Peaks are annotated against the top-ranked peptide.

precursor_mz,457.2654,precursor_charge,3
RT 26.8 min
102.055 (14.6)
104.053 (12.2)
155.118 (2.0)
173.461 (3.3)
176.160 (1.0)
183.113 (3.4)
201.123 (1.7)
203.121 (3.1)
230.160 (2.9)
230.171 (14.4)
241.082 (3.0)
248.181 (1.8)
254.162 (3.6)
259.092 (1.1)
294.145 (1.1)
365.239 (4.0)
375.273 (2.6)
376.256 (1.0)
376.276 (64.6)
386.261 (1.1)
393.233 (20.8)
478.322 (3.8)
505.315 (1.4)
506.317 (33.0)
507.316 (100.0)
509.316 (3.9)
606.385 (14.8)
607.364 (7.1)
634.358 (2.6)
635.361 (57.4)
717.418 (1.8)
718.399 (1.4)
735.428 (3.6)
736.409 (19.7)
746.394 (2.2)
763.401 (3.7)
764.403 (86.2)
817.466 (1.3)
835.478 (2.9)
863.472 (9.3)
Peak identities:
y1 +K[+229.1629]: 376.276
y2 +M: 507.316
y2²⁺: 254.162
y3 +V: 606.385
y4 +E: 735.428
b1 +[+229.1629]-Y: 393.233
b2 +L: 506.317
b3 +E: 635.361
b4 +E: 764.403
b5 +V: 863.472
y4-H2O: 717.418
y4-NH3: 718.399
b4-H2O: 746.394
a1: 365.239
a2: 478.322
a3: 607.364
a4: 736.409
a5: 835.478
EE-H2O internal: 241.082
EE internal: 259.092
imm(E): 102.055
imm(M): 104.053
tag ion: 230.171
Putative peptide: [+229.1629]-YLEEVMK[+229.1629] (0.99)
Modified residues: a TMT 6/10/11-plex tag on the N-terminus and a TMT 6/10/11-plex tag on K7; Chemical formula: C57[13C]8H106N10[15N]2O17S; Mass error: +1.1 ppm; Bond coverage: 6 of 6; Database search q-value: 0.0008; Protein: Phosphoacetylglucosamine mutase (PGM3, O95394); Position in protein: 337-343; Measured neutral mass: 1368.774 Da

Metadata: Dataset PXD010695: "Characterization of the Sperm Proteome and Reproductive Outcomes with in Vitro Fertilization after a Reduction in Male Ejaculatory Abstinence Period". Organism: Homo sapiens. Conditions of this sample: material: sperm from semen; clinical group: normal. Cleavage enzyme: trypsin. Peptides were fragmented with HCD and the spectra were recorded on Orbitrap Fusion.